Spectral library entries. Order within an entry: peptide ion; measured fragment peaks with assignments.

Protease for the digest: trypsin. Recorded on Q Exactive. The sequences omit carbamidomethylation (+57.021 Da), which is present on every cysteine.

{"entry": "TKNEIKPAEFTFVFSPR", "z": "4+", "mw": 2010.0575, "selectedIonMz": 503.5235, "peaks": [[102.054, 3, "imm. E"], [110.072, 23], [120.081, 100, "imm. F"], [129.103, 37], [130.086, 5], [136.076, 6], [141.102, 4, "int. PA-CO"], [147.113, 3], [158.092, 3, "y1-NH3"], [166.061, 7], [169.097, 6, "int. PA"], [175.119, 8, "y1"], [204.135, 9], [205.102, 5], [207.113, 2], [212.140, 2, "b2-H2O"], [213.087, 5], [219.149, 5], [230.150, 4, "b2"], [237.135, 14], [244.093, 3, "int. NE"], [249.123, 2, "int. FT"], [255.145, 14, "y2-NH3"], [272.173, 7, "y2"], [298.140, 6, "int. PAE"], [308.172, 7], [359.028, 2], [359.205, 14, "y3"], [441.195, 3], [488.262, 2, "y4-H2O"], [506.272, 56, "y4"], [547.268, 3], [558.325, 2, "a5"], [586.319, 2, "b5"], [605.343, 15, "y5"], [644.323, 4], [752.405, 2, "y6"], [1012.506, 2], [1418.361, 2], [1789.824, 2]]}
Probability: 0.98

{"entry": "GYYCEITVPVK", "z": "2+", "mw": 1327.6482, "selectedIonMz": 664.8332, "peaks": [[101.071, 3], [119.050, 4], [120.081, 4], [129.103, 8, "y1-H2O"], [130.087, 8, "y1-NH3"], [133.043, 5, "imm. C(cam)"], [136.076, 100, "imm. Y"], [141.102, 2], [147.113, 19, "y1"], [169.134, 16, "int. VP-CO"], [175.120, 5], [181.098, 11], [193.098, 30, "a2"], [197.129, 14, "int. VP"], [199.181, 6], [201.124, 2, "int. TV"], [215.139, 4, "int. IT"], [219.114, 6], [221.093, 5, "b2"], [227.175, 3], [233.093, 2], [246.182, 5, "y2"], [262.086, 3, "int. CE-CO"], [267.116, 4], [290.082, 11, "int. CE"], [307.075, 2], [312.178, 3], [324.101, 6, "int. YC"], [326.171, 4], [343.235, 47, "y3"], [403.167, 3, "int. CEI"], [442.303, 4, "y4"], [453.144, 4, "int. YCE"], [486.205, 8], [543.354, 4, "y5"], [583.357, 7], [656.436, 5, "y6"], [740.318, 2], [785.480, 4, "y7"], [945.514, 3, "y8"]]}
Probability: 0.99

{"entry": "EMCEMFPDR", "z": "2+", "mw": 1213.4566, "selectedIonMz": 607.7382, "peaks": [[102.056, 19, "a1"], [104.054, 14, "imm. M"], [110.072, 7], [112.088, 6, "imm. R-NH3"], [116.017, 9], [120.082, 36, "imm. F"], [129.103, 25], [133.043, 86, "imm. C(cam)"], [136.076, 16], [147.113, 9], [158.093, 10, "y1-NH3"], [167.082, 62], [175.119, 100, "y1"], [177.102, 10], [185.093, 61, "int. PD-CO"], [199.072, 35], [213.088, 12, "int. PD"], [215.086, 9], [230.115, 10], [233.096, 41, "a2"], [243.080, 13, "b2-H2O"], [261.092, 9, "b2"], [273.120, 13, "y2-NH3"], [290.081, 60, "int. CE"], [290.146, 7, "y2"], [312.102, 10], [327.169, 8], [370.173, 52, "y3-NH3"], [387.200, 90, "y3"], [403.111, 40, "b3-H2O"], [421.122, 28, "b3"], [441.143, 7], [517.247, 8, "y4-NH3"], [523.165, 23], [532.152, 7, "b4-H2O"], [534.268, 67, "y4"], [665.310, 80, "y5"], [776.346, 10, "y6-H2O"], [794.352, 54, "y6"], [954.378, 68, "y7"]]}
Probability: 0.99